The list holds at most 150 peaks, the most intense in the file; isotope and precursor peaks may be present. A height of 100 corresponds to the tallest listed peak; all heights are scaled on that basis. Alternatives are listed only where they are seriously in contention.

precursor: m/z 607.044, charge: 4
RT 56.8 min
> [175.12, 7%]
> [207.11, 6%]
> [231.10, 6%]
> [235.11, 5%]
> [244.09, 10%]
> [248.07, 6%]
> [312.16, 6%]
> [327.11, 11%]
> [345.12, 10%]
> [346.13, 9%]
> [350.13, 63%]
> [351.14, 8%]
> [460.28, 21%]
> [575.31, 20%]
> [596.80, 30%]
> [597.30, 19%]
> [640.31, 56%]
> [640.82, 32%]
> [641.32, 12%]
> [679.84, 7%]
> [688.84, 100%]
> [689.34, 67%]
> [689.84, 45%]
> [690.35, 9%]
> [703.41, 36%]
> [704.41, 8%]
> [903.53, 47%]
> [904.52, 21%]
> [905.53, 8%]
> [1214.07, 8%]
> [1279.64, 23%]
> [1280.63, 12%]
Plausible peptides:
* YADLTEDQLPSC(cam)ESLKDTIAR: almost certain
Chemical formula: C102H165N27O39S; Share of listed intensity explained: 91%; Bonds covered: 10 of 20; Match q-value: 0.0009; Protein: Phosphoglycerate mutase 1 (PGAM1, P18669); Organism: Homo sapiens
Explained peaks:
175.12 y1+
207.11 a2+
231.10 int TE
235.11 b2+
244.09 int DQ
248.07 int SC(cam)
327.11 int PSC(cam)-H2O
345.12 int PSC(cam)
350.13 b3+
351.14 b3+ M+1
460.28 y4+
575.31 y5+
596.80 y10++
597.30 y10++ M+1
640.31 y11++
640.82 y11++ M+1
641.32 y11++ M+2
679.84 y12-H2O++
688.84 y12++
689.34 y12++ M+1
689.84 y12++ M+2
690.35 y12++ M+3
703.41 y6+
704.41 y6+ M+1
903.53 y8+
1279.64 y11+

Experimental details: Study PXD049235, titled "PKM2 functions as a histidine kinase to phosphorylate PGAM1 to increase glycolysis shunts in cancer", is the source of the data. The specimen is from Homo sapiens. Sample details: strain: A549; material: cells; extract: PGAM1 immunoprecipitate, in-gel digest. The proteins underwent trypsin digestion. Instrument and fragmentation method: Q Exactive HF, HCD.